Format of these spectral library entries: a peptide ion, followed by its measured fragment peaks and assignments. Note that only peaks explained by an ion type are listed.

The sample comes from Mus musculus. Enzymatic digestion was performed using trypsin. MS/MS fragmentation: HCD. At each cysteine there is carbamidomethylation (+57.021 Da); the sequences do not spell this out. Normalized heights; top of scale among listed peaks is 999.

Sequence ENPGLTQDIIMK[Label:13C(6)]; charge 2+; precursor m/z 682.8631
102.055	274	a1
104.053	95	immonium M
127.087	240	int(PG-28)
135.123	438	y1-18
136.107	447	y1-17
153.133	757	y1
155.082	999	int(PG)
215.139	80	int(LT)
216.098	460	a2
226.082	779	b2-18
227.066	75	b2-17
229.119	66	int(DI)
230.114	92	int(TQ)
244.093	486	b2
268.165	293	int(PGL)
284.174	644	y2
323.135	257	b3-18
342.203	74	int(DII)
345.140	318	int(TQD)
357.177	205	int(QDI)
369.214	86	int(PGLT)
380.156	198	b4-18
381.140	111	b4-17
397.257	379	y3
458.224	395	int(LTQD)
497.272	90	int(PGLTQ)
510.341	205	y4
552.316	98	y10-18(2+)
561.320	441	y10(2+)
594.288	91	b6-18
612.301	440	b6
625.368	193	y5
735.417	64	y6-18
736.403	90	y6-17
753.428	227	y6
854.476	764	y7
967.558	195	y8
1024.580	556	y9
1121.627	271	y10
Probability: 0.99

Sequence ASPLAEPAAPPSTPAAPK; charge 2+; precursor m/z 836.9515
129.103	102	y1-18
147.113	63	y1
169.098	220	int(PA)
183.149	409	int(PL-28)
211.144	459	int(PL)
238.118	81	b3-18
244.166	309	y2
282.145	85	int(PPS)
282.182	403	int(PLA)
369.213	240	b4
411.223	312	int(PLAE)
440.250	91	b5
483.292	385	y5
569.292	102	b6
768.426	81	y8
865.478	999	y9
936.513	128	y10
1104.606	621	y12
Probability: 0.99

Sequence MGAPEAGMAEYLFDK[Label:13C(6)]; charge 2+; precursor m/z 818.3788
104.053	306	immonium M
120.081	145	immonium F
135.122	139	y1-18
136.076	148	immonium Y
136.106	155	y1-17
153.133	255	y1
161.074	111	a2
169.097	63	int(AP)
189.069	719	b2
199.108	667	int(PE-28)
201.087	59	int(EA)
227.103	999	int(PE)
260.106	315	b3
268.160	290	y2
277.154	63	int(YL)
298.140	545	int(APE)
331.144	54	int(AGMA)
355.162	61	int(GAPE)
364.150	194	int(AEY)
415.229	396	y3
486.201	38	b5
528.313	322	y4
529.241	58	a6
557.240	43	b6
688.827	77	y12(2+)
691.375	217	y5
820.416	140	y6
891.458	254	y7
1022.493	164	y8
1079.519	371	y9
1150.556	550	y10
1279.598	259	y11
1376.642	157	y12
Probability: 0.99

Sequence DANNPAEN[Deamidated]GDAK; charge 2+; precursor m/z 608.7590
129.102	501	y1-18
130.087	169	y1-17
147.113	226	y1
159.077	543	a2
169.061	64	b2-18
186.088	70	int(AN)
187.072	384	b2
200.139	61	y2-18
201.098	54	int(NN-28)
218.150	666	y2
229.093	169	int(NN)
283.103	55	b3-18
288.083	59	int(N[Deamidated]GD)
298.139	74	int(PAE)
301.114	167	b3
333.177	73	y3
390.199	323	y4
401.683	57	y8(2+)
413.165	77	int(PAEN[Deamidated])
415.158	46	b4
505.225	200	y5
585.216	229	int(PAEN[Deamidated]GD)
616.258	70	y6-18
634.267	194	y6
705.310	152	y7
784.343	64	y8-18
802.357	999	y8
916.393	70	y9
Probability: 0.99